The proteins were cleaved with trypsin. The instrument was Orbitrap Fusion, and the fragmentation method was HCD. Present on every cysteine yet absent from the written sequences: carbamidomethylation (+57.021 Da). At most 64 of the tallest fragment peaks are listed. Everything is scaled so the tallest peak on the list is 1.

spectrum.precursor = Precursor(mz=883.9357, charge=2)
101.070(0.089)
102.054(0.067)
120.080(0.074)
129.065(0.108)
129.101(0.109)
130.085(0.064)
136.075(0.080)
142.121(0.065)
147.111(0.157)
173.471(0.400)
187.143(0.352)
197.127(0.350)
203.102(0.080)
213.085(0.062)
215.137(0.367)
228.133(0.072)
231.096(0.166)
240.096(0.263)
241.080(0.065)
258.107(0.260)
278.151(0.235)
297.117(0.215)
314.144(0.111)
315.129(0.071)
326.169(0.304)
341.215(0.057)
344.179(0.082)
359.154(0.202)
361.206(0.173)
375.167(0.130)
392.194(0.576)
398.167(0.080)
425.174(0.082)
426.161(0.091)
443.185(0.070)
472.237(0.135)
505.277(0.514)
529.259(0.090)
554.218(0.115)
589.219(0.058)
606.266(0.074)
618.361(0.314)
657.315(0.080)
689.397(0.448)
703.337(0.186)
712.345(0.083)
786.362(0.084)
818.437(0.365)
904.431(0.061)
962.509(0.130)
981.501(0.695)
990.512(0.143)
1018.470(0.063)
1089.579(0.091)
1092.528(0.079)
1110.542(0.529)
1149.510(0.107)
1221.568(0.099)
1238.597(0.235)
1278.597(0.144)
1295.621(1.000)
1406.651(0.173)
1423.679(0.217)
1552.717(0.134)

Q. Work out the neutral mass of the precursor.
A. 1765.857 Da, which is the difference m/z − 1.00728 multiplied by 2.

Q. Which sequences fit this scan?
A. {"ITEQGQEYEALLNMK": 0.99}

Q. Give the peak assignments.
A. y1 +K 147.111 | y2 +M 278.151 | y3 +N 392.194 | y4 +L 505.277 | y5 +L 618.361 | y6 +A 689.397 | y7 +E 818.437 | y8 +Y 981.501 | y9 +E 1110.542 | y10 +Q 1238.597 | y11 +G 1295.621 | y12 +Q 1423.679 | y12++ 712.345 | y13 +E 1552.717 | b2 +IT 215.137 | b3 +E 344.179 | b4 +Q 472.237 | b5 +G 529.259 | b6 +Q 657.315 | b7 +E 786.362 | y1-H2O 129.101 | y1-NH3 130.085 | y3-NH3 375.167 | y9-H2O 1092.528 | y10-NH3 1221.568 | y11-NH3 1278.597 | y12-NH3 1406.651 | y12-H2O++ 703.337 | b2-H2O 197.127 | b3-H2O 326.169 | a2 187.143 | internal TE-CO 203.102 | internal TE-H2O 213.085 | internal LN 228.133 | internal TE 231.096 | internal EQ-H2O 240.096 | internal EQ 258.107 | internal EQG-H2O 297.117 | internal QGQ 314.144 | internal EQG 315.129 | internal LLN 341.215 | internal TEQ 359.154 | internal EQGQ 443.185 | Q immonium 101.070 | E immonium 102.054 | Y immonium 136.075

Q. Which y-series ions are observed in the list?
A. y1, y2, y3, y4, y5, y6, y7, y8, y9, y10, y11, y12 and y13.

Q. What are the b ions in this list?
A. b2, b3, b4, b5, b6 and b7.

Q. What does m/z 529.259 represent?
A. m/z: 529.259 | Ion: b5 | Description: the first 5 residues (ITEQG), charge 1+

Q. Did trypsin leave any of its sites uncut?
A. Missed cleavages: none.